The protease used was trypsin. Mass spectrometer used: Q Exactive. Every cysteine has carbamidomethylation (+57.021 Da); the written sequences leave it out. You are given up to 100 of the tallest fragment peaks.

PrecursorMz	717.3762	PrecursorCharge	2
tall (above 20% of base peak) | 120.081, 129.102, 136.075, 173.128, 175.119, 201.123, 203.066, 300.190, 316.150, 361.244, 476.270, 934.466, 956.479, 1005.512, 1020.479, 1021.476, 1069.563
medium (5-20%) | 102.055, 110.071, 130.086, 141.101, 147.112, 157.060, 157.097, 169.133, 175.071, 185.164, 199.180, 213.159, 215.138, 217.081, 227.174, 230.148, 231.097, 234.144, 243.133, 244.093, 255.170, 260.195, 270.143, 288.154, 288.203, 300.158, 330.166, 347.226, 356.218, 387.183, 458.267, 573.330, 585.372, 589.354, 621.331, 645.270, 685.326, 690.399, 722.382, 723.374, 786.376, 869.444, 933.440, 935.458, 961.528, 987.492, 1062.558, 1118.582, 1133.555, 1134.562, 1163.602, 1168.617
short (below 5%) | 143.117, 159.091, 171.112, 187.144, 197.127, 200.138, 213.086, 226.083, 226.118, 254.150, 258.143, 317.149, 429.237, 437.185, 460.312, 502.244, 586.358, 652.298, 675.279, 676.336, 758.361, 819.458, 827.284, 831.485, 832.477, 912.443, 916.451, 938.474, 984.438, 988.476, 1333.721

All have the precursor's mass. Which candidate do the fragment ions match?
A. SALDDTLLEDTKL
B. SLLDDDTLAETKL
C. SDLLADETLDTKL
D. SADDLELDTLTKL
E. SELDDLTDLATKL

The answer is SDLLADETLDTKL, option C. Matching b and y ions: 5 for A, 5 for B, 12 for C, 3 for D and 4 for E.

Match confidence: 90%
Marked peaks: 316.150 b3, 1005.512 y9, 934.466 y8, 203.066 b2, 476.270 y4, 361.244 y3, 260.195 y2, 1118.582 y10, 987.492 y9-H2O, 288.154 a3, 589.354 y5, 330.166 internal TLD, 102.055 E immonium, 175.071 a2, 690.399 y6, 458.267 y4-H2O, 988.476 y9-NH3, 916.451 y8-H2O, 819.458 y7, 429.237 b4